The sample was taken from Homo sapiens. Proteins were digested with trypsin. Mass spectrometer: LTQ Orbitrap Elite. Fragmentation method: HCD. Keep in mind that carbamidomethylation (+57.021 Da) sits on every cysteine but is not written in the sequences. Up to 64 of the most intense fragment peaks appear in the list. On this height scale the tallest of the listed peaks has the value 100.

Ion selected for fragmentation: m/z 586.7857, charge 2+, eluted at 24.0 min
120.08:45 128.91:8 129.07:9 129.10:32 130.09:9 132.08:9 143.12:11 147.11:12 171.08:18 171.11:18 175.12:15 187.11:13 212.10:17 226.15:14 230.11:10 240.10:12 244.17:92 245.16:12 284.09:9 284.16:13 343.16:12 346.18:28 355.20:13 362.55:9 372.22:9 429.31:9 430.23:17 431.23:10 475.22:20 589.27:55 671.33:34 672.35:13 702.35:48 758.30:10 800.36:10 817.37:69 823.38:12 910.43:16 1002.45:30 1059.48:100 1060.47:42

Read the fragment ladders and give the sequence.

A precursor at m/z 586.7857 with charge 2+ means a neutral mass of 1171.557 Da.

Reading from the C-terminal end, the y series starts at water plus a proton (19.018):
y1 175.12: +156.10 = R
y3 346.18: +171.06 = a gap, perhaps G + N
y4 475.22: +129.04 = E
y5 589.27: +114.05 = N
y6 702.35: +113.08 = L/I
y7 817.37: +115.02 = D
y9 1002.45: +185.08 = a gap, perhaps A + N, or G + Q
y10 1059.48: +57.03 = G
From the end of the y ladder to the whole peptide (MH+): 113.08 = L/I

Reading, N- to C-terminus: LG<gap 185.08>DLNE<gap 171.06>R (unresolved stretches are given as masses). I and L are not distinguished.

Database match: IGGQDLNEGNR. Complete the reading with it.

185.08 Da is GQ, whose residues add up to 185.080.
171.06 Da is GN, whose residues add up to 171.064.
Whole peptide: calculated 1171.558 Da, measured 1171.557.

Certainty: 99%
Ions assigned:
y1	175.12
y3	346.18
y4	475.22
y5	589.27
y6	702.35
y7	817.37
y9	1002.45
y10	1059.48
b2	171.11
y6-NH3^2	343.16
y7-NH3	800.36
a2	143.12